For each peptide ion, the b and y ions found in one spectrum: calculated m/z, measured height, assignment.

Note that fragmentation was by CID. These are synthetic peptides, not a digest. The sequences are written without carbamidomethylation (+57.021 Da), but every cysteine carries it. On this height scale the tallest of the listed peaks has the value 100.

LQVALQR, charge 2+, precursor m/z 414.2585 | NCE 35
175.119 64 y1
242.150 13 b2
244.153 5 y4²⁺
293.687 3 y5²⁺
303.178 42 y2
341.218 36 b3
357.716 10 y6²⁺
416.262 1 y3
487.299 100 y4
525.340 17 b5
586.367 3 y5
653.398 16 b6
714.426 2 y6

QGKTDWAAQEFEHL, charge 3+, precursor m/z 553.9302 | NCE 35
186.087 1 b2
199.605 1 y3²⁺
208.119 2 b4²⁺
269.161 16 y2
273.140 3 y4²⁺
314.182 3 b3
358.672 6 b6²⁺
394.190 38 b7²⁺
398.203 18 y3
401.690 43 y6²⁺
429.709 61 b8²⁺
437.209 53 y7²⁺
472.727 11 y8²⁺
493.738 52 b9²⁺
530.257 8 b5
545.272 100 y4
565.767 13 y9²⁺
623.280 10 y10²⁺
631.794 11 b11²⁺
674.314 90 y5
696.315 15 b12²⁺
716.336 17 b6
737.852 4 y12²⁺
764.844 34 b13²⁺
766.362 14 y13²⁺
787.373 25 b7
802.373 75 y6
858.410 18 b8
873.410 45 y7
944.447 4 y8
986.469 1 b9
1115.512 1 b10
1130.526 1 y9
1245.553 1 y10

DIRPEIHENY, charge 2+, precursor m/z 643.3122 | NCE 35
182.081 1 y1
229.118 1 b2
296.124 5 y2
306.161 1 b5²⁺
338.158 1 y5²⁺
362.703 1 b6²⁺
385.219 7 b3
425.167 2 y3
431.233 14 b7²⁺
451.206 1 y7²⁺
482.272 3 b4
495.754 43 b8²⁺
529.257 6 y8²⁺
552.775 86 b9²⁺
562.226 51 y4
585.799 100 y9²⁺
611.315 23 b5
675.310 9 y5
724.399 18 b6
804.352 1 y6
861.458 22 b7
901.405 9 y7
990.500 14 b8
1057.506 1 y8
1104.543 1 b9

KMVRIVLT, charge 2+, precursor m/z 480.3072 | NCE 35
233.150 10 y2
258.160 1 b4²⁺
260.143 2 b2
301.205 1 y5²⁺
314.702 2 b5²⁺
332.218 1 y3
359.211 2 b3
364.236 18 b6²⁺
416.260 3 y7²⁺
420.778 100 b7²⁺
445.302 3 y4
515.312 4 b4
601.403 6 y5
628.396 8 b5
700.472 21 y6
727.465 21 b6
831.512 51 y7
840.549 16 b7

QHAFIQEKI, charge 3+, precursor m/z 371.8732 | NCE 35
132.102 7 y1
169.085 1 b3²⁺
195.123 1 y3²⁺
259.153 27 y4²⁺
260.197 4 y2
266.125 4 b2
299.161 21 b5²⁺
315.695 27 y5²⁺
337.162 74 b3
363.190 76 b6²⁺
389.229 49 y6²⁺
389.239 49 y3
424.747 1 y7²⁺
427.711 2 b7²⁺
484.230 49 b4
491.759 21 b8²⁺
493.277 2 y8²⁺
517.298 100 y4
597.314 15 b5
630.382 7 y5
725.373 1 b6
854.416 1 b7

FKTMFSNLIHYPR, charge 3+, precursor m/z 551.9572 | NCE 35
175.119 2 y1
189.113 1 b3²⁺
218.121 1 y3²⁺
272.172 3 y2
276.171 13 b2
286.651 6 y4²⁺
328.167 1 b5²⁺
343.193 2 y5²⁺
371.683 1 b6²⁺
377.218 3 b3
428.705 1 b7²⁺
435.235 8 y3
456.756 3 y7²⁺
485.247 3 b8²⁺
500.272 5 y8²⁺
508.259 8 b4
572.294 17 y4
573.806 11 y9²⁺
610.318 3 b10²⁺
639.327 22 y10²⁺
655.327 1 b5
685.378 5 y5
689.850 100 y11²⁺
691.850 2 b11²⁺
740.376 1 b12²⁺
742.359 1 b6
753.898 2 y12²⁺
798.462 1 y6
856.402 1 b7
912.505 1 y7
969.486 2 b8
999.537 1 y8
1082.570 1 b9
1146.605 1 y9
1277.646 1 y10

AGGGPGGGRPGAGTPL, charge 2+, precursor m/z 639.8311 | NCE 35
186.087 1 b3
229.155 37 y2
243.109 1 b4
330.202 2 y3
334.167 1 b9²⁺
340.162 1 b5
382.694 1 b10²⁺
387.224 1 y4
397.183 3 b6
411.204 1 b11²⁺
413.233 1 y9²⁺
441.743 1 y10²⁺
446.723 1 b12²⁺
454.204 2 b7
458.261 1 y5
475.234 1 b13²⁺
511.226 1 b8
515.282 1 y6
518.780 44 y12²⁺
525.757 21 b14²⁺
547.291 10 y13²⁺
574.284 6 b15²⁺
575.802 11 y14²⁺
604.313 3 y15²⁺
612.335 32 y7
667.327 34 b9
764.380 1 b10
768.436 3 y8
821.401 2 b11
825.458 9 y9
882.479 10 y10
892.438 9 b12
939.501 3 y11
949.460 4 b13
1036.553 6 y12
1050.508 100 b14
1093.575 1 y13
1150.596 1 y14
1207.618 1 y15

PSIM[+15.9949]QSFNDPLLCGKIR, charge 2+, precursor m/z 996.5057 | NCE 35
288.203 1 y2
298.176 1 b3
416.298 1 y3
445.212 2 b4
473.319 3 y4
536.303 1 y9²⁺
573.270 3 b5
593.324 1 y10²⁺
633.350 10 y5
660.302 1 b6
666.858 1 y11²⁺
710.374 2 y12²⁺
746.434 4 y6
774.404 2 y13²⁺
807.371 1 b7
847.921 4 y14²⁺
852.908 3 b15²⁺
859.518 3 y7
904.463 3 y15²⁺
909.450 5 b16²⁺
921.413 7 b8
947.979 8 y16²⁺
956.571 100 y8
1036.440 39 b9
1071.598 6 y9
1133.493 1 b10
1185.641 5 y10
1246.577 2 b11
1332.709 6 y11
1359.661 2 b12
1419.741 6 y12
1519.692 1 b13
1547.800 3 y13
1694.835 1 y14
1704.808 2 b15
1817.892 3 b16

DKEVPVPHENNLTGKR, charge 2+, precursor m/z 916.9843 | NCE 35
303.214 1 y2
360.235 3 y3
373.172 9 b3
461.283 4 y4
466.251 1 y8²⁺
472.240 30 b4
534.781 4 y9²⁺
569.293 9 b5
574.367 10 y5
630.304 1 b11²⁺
668.361 35 b6
688.410 6 y6
737.370 2 b13²⁺
765.414 2 b7
765.881 2 b14²⁺
802.453 44 y7
902.473 7 b8
931.496 14 y8
1031.516 9 b9
1068.554 6 y9
1145.559 2 b10
1165.607 100 y10
1259.601 1 b11
1264.676 4 y11
1361.728 65 y12
1372.686 3 b12
1460.797 3 y13
1473.733 2 b13
1530.755 1 b14
1658.850 2 b15

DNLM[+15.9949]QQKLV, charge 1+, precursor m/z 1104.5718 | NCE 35
343.161 2 b3
359.265 1 y3
487.324 2 y4
490.197 7 b4
615.382 3 y5
618.255 8 b5
746.314 23 b6
762.418 5 y6
874.409 12 b7
875.502 4 y7
987.493 100 b8
989.545 38 y8

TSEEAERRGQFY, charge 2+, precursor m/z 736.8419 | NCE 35
318.130 1 b3
329.150 16 y2
402.180 2 b7²⁺
413.720 100 y6²⁺
447.172 5 b4
457.208 3 y3
478.241 5 y7²⁺
480.231 14 b8²⁺
508.741 10 b9²⁺
513.759 71 y8²⁺
514.230 71 y4
518.209 6 b5
572.771 21 b10²⁺
578.281 78 y9²⁺
642.802 8 y10²⁺
646.305 28 b11²⁺
647.252 17 b6
670.331 18 y5
686.318 11 y11²⁺
803.353 10 b7
826.432 75 y6
955.474 1 y7
959.454 2 b8
1016.476 1 b9
1026.512 3 y8
1155.554 1 y9
1371.629 1 y11

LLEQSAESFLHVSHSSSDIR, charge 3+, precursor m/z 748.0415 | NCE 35
227.175 11 b2
288.203 100 y2
289.151 9 y5²⁺
332.667 2 y6²⁺
356.218 4 b3
401.196 6 y7²⁺
403.230 5 y3
444.712 3 y8²⁺
484.277 5 b4
490.262 7 y4
494.246 3 y9²⁺
562.776 16 y10²⁺
571.309 10 b5
577.294 11 y5
619.318 18 y11²⁺
628.320 3 b11²⁺
642.346 7 b6
664.326 13 y6
692.852 30 y12²⁺
721.370 42 b13²⁺
736.368 37 y13²⁺
771.388 5 b7
789.899 12 b14²⁺
800.889 67 y14²⁺
801.385 67 y7
833.415 16 b15²⁺
836.408 98 y15²⁺
858.420 3 b8
876.931 11 b16²⁺
888.417 19 y8
987.485 6 y9
1005.489 1 b9
1034.503 5 b19²⁺
1065.016 15 y19²⁺
1118.573 4 b10
1124.544 4 y10
1255.632 4 b11
1354.700 7 b12
1384.697 6 y12
1441.732 6 b13
1471.729 3 y13
1600.771 1 y14

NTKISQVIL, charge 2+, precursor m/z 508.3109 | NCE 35
216.098 1 b2
229.142 2 b4²⁺
245.186 7 y2
336.687 1 b6²⁺
344.193 6 b3
344.254 6 y3
386.222 17 b7²⁺
442.764 100 b8²⁺
451.289 1 y8²⁺
457.277 2 b4
472.313 2 y4
544.309 2 b5
559.345 1 y5
672.367 8 b6
672.429 8 y6
771.436 41 b7
800.524 3 y7
884.520 7 b8
901.572 1 y8